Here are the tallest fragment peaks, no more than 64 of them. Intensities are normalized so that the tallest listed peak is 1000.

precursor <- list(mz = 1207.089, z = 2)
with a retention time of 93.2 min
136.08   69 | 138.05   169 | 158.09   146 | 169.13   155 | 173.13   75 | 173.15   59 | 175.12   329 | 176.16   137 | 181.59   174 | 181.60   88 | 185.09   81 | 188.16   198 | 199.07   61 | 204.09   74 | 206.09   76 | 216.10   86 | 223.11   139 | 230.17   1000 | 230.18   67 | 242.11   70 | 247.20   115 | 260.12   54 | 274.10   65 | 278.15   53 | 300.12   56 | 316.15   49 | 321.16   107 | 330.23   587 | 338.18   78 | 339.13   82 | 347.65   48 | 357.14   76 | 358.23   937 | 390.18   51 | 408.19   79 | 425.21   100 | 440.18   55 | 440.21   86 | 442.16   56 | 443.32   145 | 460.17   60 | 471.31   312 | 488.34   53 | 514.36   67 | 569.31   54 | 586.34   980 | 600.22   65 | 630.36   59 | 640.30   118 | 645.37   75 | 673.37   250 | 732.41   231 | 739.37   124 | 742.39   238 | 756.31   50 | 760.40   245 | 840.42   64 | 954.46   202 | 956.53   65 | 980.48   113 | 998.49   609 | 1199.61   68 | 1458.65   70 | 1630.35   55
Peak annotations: immonium Y at 136.08 | y1-NH3 at 158.09 | y1 at 175.12 | int(SP) at 185.09 | int(SQ) at 216.10 | cleaved tag at 230.17 | int(GTT-H2O) at 242.11 | int(GTT) at 260.12 | int(TDG) at 274.10 | int(IDS) at 316.15 | y2-NH3 at 321.16 | a1 at 330.23 | y2 at 338.18 | b1 at 358.23 | y3-NH3 at 408.19 | y3 at 425.21 | int(PVGGE) at 440.21 | a2 at 443.32 | b2 at 471.31 | b3-NH3 at 569.31 | b3 at 586.34 | y5 at 640.30 | a4 at 645.37 | b4 at 673.37 | a5 at 732.41 | y6 at 739.37 | b5-H2O at 742.39 | b5 at 760.40 | y7 at 840.42 | b7 at 956.53 | y9-H2O at 980.48 | y9 at 998.49 | b10 at 1199.61
Best hit: (+229.16)-QIDSSPVGGETDGTTVSQSYR
Estimated confidence: 99%
Mods: a TMT 6/10/11-plex tag on the N-terminus; Chemical formula: C97[13C]4H162N27[15N]O40; Calculated monoisotopic mass: 2412.1608 Da; Explained intensity: 74%; Cleavages seen: 14 of 20; Measured neutral mass: 2412.163 Da; Order taken from the database: P6-V7, G8-E10, T11-D12, G13-T14, S17-Q18

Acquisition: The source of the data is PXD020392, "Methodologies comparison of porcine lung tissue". Sample origin: Sus scrofa domesticus. Sample details: material: lung tissue; tmt mix: control and hydrogen sulfide inhalation lung samples; fraction: fraction 4. Proteins were subjected to digestion with trypsin. The peptide ions were fragmented by HCD; the mass spectrometer was Orbitrap Fusion Lumos.